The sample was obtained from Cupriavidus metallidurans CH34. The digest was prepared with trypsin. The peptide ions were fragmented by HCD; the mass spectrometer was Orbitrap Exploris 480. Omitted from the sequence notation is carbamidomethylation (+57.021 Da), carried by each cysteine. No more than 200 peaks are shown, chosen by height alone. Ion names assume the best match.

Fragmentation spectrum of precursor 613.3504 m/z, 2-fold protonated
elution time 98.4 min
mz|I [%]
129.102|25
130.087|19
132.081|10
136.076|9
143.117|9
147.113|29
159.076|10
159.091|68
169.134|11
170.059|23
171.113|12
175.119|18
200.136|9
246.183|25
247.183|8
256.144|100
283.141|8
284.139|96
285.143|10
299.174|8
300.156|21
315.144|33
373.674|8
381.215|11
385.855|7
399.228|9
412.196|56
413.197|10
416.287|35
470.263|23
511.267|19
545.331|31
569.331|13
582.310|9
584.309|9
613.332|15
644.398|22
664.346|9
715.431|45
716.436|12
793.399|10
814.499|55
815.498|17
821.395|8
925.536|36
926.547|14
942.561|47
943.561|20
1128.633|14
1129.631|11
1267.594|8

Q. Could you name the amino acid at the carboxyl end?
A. Lysine (K)

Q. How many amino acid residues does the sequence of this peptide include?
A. Residue count: 11.

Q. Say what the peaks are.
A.
* 129.102 = y1-H2O
* 130.087 = y1-NH3
* 143.117 = internal VA-CO
* 147.113 = y1
* 159.091 = imm(W)
* 171.113 = internal VA
* 246.183 = y2
* 256.144 = a2
* 284.139 = b2
* 285.143 = b2 13C
* 299.174 = internal QVA
* 300.156 = internal AVE
* 315.144 = internal WQ
* 412.196 = b3
* 413.197 = b3 13C
* 416.287 = y4
* 511.267 = b4
* 545.331 = y5
* 582.310 = b5
* 644.398 = y6
* 664.346 = b6-NH3
* 715.431 = y7
* 716.436 = y7 13C
* 793.399 = b7-NH3
* 814.499 = y8
* 815.498 = y8 13C
* 925.536 = y9-NH3
* 926.547 = y9-NH3 13C
* 942.561 = y9
* 943.561 = y9 13C
* 1128.633 = y10
* 1129.631 = y10 13C

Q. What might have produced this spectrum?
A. PWQVAVEGLVK, probability 99%

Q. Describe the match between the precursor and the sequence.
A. The calculated value is m/z 613.3506, and the resulting error is -0.3 ppm.

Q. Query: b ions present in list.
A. b2, b3, b4 and b5.